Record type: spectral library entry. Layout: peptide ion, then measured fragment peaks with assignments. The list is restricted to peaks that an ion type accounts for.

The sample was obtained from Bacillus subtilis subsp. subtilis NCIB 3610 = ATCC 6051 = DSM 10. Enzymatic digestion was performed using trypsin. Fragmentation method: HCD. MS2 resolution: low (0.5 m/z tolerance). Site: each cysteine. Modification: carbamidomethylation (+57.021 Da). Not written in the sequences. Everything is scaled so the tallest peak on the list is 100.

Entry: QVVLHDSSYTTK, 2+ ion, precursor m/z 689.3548
210.15 53 b2-H2O
228.12 72 b2
230.12 53 y2-H2O
248.27 72 y2
309.23 84 b3-H2O
327.20 100 b3
349.07 35 y3
526.17 53 y9++
576.15 34 y10++
577.12 65 b5
686.23 49 y6
801.16 67 y7
938.44 52 y8
Estimated probability: 99%